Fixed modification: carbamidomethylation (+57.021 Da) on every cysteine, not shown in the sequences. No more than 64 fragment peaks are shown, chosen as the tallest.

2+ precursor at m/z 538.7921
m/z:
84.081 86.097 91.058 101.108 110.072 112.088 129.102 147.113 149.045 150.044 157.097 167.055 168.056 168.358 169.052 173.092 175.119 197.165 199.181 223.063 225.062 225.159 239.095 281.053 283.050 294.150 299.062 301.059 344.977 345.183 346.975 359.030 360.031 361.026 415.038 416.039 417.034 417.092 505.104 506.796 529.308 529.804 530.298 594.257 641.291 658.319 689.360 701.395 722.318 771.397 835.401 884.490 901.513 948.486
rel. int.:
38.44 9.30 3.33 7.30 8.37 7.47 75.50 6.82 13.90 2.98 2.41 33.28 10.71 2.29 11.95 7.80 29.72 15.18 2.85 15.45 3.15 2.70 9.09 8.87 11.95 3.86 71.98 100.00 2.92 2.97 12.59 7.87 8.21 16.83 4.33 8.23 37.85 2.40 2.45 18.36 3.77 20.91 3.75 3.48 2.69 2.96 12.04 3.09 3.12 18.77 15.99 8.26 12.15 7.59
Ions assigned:
mz,ion
147.113,y1
294.150,y2
594.257,y5
722.318,y6
835.401,y7
948.486,y8
129.102,y1-18
658.319,y6-64
771.397,y7-64
884.490,y8-64
225.159,b2-17
101.108,a1
506.796,prec-64^2
84.081,immonium K-17
86.097,immonium L/I
Possible identities:
- KILQDNAM[Oxidation]K [strong, 90%]
Modified residues: oxidation on M8 | Monoisotopic mass: 1075.5696 Da

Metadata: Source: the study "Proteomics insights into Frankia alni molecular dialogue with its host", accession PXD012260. Derived from Frankia alni ACN14a. Conditions of this sample: strain: ACN14a. Protease: trypsin. Data acquired on Q Exactive.